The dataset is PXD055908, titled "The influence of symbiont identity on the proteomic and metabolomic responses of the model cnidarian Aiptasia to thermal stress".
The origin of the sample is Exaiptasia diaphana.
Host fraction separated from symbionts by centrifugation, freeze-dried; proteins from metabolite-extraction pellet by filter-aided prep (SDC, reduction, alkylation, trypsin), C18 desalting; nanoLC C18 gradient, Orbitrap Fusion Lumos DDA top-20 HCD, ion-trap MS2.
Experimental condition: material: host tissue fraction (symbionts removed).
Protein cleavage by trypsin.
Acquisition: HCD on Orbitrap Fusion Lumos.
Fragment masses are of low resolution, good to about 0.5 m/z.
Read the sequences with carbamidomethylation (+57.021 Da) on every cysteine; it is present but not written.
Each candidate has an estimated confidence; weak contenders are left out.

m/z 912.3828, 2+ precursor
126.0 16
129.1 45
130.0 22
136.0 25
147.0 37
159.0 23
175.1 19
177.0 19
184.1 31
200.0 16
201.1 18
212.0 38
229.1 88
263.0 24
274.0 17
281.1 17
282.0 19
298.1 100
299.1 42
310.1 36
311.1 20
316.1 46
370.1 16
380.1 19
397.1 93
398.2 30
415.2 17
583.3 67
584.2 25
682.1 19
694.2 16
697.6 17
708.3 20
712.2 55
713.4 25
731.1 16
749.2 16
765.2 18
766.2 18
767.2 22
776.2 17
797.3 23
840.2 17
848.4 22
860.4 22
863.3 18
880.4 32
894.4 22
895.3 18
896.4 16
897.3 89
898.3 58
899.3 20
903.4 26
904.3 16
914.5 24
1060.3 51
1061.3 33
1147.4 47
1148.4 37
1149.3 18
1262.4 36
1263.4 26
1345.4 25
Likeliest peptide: NNSVM[+15.9949]DSYGQEWSYK
Match probability: 99%
Modified residues: oxidation on M5 | Formula: C78H110N20O29S | Theoretical neutral mass: 1822.7468 Da | Error: +2.3 ppm | Explained intensity: 63% | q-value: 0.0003
Peak annotations:
- y1, 147.0
- y2, 310.1
- y3, 397.1
- y4, 583.3
- y5, 712.2
- y6, 840.2
- y7, 897.3
- y8, 1060.3
- y9, 1147.4
- y10, 1262.4
- b2, 229.1
- b3, 316.1
- b4, 415.2
- y1-H2O, 129.1
- y3-NH3, 380.1
- y5-H2O, 694.2
- b2-NH3, 212.0
- b3-H2O, 298.1
- a2, 201.1
- p-H2O++, 903.4
- immonium Y, 136.0
- immonium W, 159.0
- y3 isotope, 398.2
- y4 isotope, 584.2
- y5 isotope, 713.4
- y7 isotope, 898.3
- y8 isotope, 1061.3
- y9 isotope, 1148.4
- y10 isotope, 1263.4